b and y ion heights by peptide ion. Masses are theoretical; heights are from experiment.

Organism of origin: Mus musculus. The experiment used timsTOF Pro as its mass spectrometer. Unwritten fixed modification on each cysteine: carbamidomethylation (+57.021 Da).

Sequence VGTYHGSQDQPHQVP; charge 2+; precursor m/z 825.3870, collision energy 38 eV
343.198	904	y3
421.208	484	b4
480.257	673	y4
558.267	747	b5
577.309	999	y5
615.289	473	b6
702.321	126	b7
705.368	326	y6
820.395	431	y7
830.379	252	b8
945.406	442	b9
1035.485	463	y9
1073.465	768	b10
1092.507	442	y10

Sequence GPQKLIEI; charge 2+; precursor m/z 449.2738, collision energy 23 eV
524.319	427	b5
615.408	599	y5
637.403	999	b6
743.466	472	y6
766.446	363	b7

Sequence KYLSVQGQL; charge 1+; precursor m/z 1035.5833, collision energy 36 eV
445.241	402	y4
591.350	122	b5
631.341	975	y6
719.409	999	b6
776.430	475	b7
904.489	122	b8

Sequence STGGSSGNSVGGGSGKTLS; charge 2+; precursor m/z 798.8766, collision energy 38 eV
390.162	183	b5
448.277	365	y4
505.298	370	y5
534.215	226	b7
592.330	360	y6
648.258	344	b8
649.352	575	y7
706.373	365	y8
735.290	183	b9
763.394	999	y9
834.359	177	b10
862.463	381	y10
891.380	134	b11
948.402	328	b12
949.495	344	y11
1063.538	107	y12
1092.455	177	b14

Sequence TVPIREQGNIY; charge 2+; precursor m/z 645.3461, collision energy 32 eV
466.230	614	y4
696.404	421	b6
824.462	421	b7
879.432	566	y7
881.484	481	b8
992.516	578	y8
995.527	999	b9
1089.569	650	y9

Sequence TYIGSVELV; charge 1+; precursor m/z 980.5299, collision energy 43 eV
378.202	752	b3
435.224	608	b4
459.281	185	y4
522.256	556	b5
546.313	515	y5
603.335	762	y6
621.324	999	b6
716.419	381	y7
750.367	752	b7
863.451	803	b8

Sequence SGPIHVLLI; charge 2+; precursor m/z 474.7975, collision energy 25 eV
492.257	57	b5
591.325	630	b6
594.397	128	y5
704.409	999	b7
707.481	218	y6
804.534	194	y7
817.493	606	b8
861.556	204	y8

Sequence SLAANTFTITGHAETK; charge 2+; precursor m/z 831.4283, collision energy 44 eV
343.198	706	b4
377.203	732	y3
448.240	431	y4
457.241	431	b5
558.288	568	b6
585.299	612	y5
642.321	999	y6
705.357	568	b7
743.368	500	y7
806.404	77	b8
856.452	362	y8
957.500	379	y9
1104.568	431	y10

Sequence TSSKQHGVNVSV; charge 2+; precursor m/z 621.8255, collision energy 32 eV
404.214	601	b4
418.230	999	y4
532.273	647	b5
574.320	624	y6
669.331	568	b6
711.378	454	y7
726.353	272	b7
825.421	738	b8
839.437	908	y8
939.464	477	b9
967.532	216	y9
1038.533	409	b10
1054.564	454	y10

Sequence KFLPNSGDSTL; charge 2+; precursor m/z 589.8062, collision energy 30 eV
389.255	999	b3
687.382	905	b6
744.404	359	b7
790.358	156	y8
859.431	671	b8
903.442	562	y9
946.463	702	b9
1047.510	390	b10

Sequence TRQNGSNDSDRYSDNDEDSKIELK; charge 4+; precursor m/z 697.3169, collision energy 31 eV
386.215	359	b3
416.742	633	y7++
481.264	999	y8++
502.324	435	y4
630.419	290	y5
644.311	420	b6
697.806	656	b12++
717.451	320	y6
832.477	153	y7
855.857	389	b15++
873.381	328	b8
913.370	328	b16++
1035.405	381	b18++

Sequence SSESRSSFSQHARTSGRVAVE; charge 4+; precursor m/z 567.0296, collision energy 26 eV
361.159	379	b7++
391.146	303	b4
523.291	799	y10++
542.239	393	b10++
547.247	331	b5
591.821	882	y11++
634.279	138	b6
655.850	847	y12++
699.366	462	y13++
717.389	523	y7
721.311	358	b7
724.337	999	b13++
772.900	69	y14++
818.437	152	y8
859.932	634	y16++
868.380	172	b8
955.412	351	b9
1083.470	220	b10

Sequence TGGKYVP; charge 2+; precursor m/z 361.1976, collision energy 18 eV
344.193	380	b4
378.202	297	y3
506.297	256	y4
507.256	387	b5
563.319	494	y5
606.325	999	b6
620.340	315	y6